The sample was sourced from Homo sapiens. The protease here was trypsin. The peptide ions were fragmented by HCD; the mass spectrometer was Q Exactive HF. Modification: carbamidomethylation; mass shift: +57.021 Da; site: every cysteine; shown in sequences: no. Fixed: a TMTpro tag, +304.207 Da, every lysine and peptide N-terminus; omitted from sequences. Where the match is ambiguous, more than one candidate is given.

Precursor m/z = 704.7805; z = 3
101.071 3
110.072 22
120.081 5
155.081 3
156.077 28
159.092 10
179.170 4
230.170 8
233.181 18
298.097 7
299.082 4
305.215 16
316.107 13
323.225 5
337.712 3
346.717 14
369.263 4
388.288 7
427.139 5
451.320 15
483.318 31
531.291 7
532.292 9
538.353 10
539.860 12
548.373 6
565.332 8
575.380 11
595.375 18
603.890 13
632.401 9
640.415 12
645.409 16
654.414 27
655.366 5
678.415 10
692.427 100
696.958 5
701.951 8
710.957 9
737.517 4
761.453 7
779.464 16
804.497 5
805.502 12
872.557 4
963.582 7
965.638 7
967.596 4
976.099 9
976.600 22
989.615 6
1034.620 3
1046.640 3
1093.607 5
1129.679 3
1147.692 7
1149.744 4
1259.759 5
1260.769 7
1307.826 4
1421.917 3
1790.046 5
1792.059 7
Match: KLDLAGTLPGSK (0.99)
Elemental formula: C77[13C]21H169N17[15N]6O26; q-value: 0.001; From protein: Proliferation marker protein Ki-67 (MKI67, P46013); Precursor neutral mass: 2111.320 Da
Peak assignments: 155.081 -> int PG, 305.215 -> whole tag, 337.712 -> y4-18^2+, 346.717 -> y4^2+, 369.263 -> b1^2+, 451.320 -> y1, 483.318 -> b3^2+, 538.353 -> y2, 539.860 -> b4^2+, 575.380 -> b5^2+, 595.375 -> y3, 603.890 -> b6^2+, 645.409 -> b7-18^2+, 654.414 -> b7^2+, 692.427 -> y4, 701.951 -> b8-18^2+, 710.957 -> b8^2+, 737.517 -> b1, 963.582 -> y7, 965.638 -> b3, 1034.620 -> y8, 1149.744 -> b5, 1307.826 -> b7